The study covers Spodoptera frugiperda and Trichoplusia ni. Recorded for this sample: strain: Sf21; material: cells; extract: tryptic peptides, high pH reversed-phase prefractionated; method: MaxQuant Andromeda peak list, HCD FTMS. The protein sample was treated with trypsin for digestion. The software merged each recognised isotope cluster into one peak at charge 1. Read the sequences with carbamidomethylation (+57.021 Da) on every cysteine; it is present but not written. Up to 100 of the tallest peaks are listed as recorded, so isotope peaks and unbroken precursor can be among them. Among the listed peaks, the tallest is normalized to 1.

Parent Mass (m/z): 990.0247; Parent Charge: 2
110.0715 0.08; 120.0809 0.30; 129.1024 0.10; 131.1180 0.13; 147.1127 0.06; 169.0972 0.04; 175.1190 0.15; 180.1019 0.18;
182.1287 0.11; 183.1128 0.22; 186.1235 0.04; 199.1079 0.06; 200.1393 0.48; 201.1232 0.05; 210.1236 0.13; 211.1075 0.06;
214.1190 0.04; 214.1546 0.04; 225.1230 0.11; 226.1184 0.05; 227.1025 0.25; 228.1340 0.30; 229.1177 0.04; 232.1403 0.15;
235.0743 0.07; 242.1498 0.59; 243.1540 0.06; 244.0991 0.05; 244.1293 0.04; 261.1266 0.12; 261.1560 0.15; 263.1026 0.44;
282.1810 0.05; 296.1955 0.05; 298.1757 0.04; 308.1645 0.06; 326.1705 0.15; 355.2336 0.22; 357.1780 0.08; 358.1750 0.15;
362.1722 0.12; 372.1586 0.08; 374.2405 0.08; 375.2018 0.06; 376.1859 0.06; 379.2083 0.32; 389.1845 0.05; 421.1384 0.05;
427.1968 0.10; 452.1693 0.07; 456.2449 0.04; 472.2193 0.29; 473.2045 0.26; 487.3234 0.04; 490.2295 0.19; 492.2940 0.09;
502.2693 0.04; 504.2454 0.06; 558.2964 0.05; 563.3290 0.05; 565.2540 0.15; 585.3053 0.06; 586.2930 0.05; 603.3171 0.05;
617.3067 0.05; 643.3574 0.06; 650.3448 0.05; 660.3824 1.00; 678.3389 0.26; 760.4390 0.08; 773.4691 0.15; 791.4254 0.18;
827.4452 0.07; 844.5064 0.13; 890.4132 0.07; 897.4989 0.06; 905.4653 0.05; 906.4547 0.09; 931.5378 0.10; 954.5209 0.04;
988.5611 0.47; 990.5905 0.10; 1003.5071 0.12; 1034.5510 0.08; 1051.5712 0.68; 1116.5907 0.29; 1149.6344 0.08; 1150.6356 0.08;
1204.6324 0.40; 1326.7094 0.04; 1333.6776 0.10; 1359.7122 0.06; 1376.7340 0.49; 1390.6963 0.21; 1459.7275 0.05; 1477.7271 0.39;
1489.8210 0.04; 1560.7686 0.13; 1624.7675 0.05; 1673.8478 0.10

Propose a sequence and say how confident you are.
QVFDLPEVPGHCLLLNK
Certainty: very high

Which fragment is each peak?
{"147.11": "y1", "261.16": "y2", "374.24": "y3", "487.32": "y4", "760.44": "y6", "897.50": "y7", "954.52": "y8", "1051.57": "y9", "1150.64": "y10", "1376.73": "y12", "1489.82": "y13", "228.13": "b2", "375.20": "b3", "490.23": "b4", "603.32": "b5", "129.10": "y1-H2O", "244.13": "y2-NH3", "1034.55": "y9-NH3", "1359.71": "y12-NH3", "210.12": "b2-H2O", "211.11": "b2-NH3", "358.18": "b3-NH3", "472.22": "b4-H2O", "473.20": "b4-NH3", "585.31": "b5-H2O", "586.29": "b5-NH3", "200.14": "a2", "326.17": "internal DLP", "362.17": "internal VFD", "376.19": "internal FDL", "452.17": "internal PGHC", "565.25": "internal PGHCL", "617.31": "internal PEVPGH", "678.34": "internal PGHCLL", "110.07": "imm. H", "120.08": "imm. F"}

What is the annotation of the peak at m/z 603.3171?
The m/z 603.3171 peak is b5, meaning the first 5 residues (QVFDL), charge 1+.

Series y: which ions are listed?
y1, y2, y3, y4, y6, y7, y8, y9, y10, y12 and y13.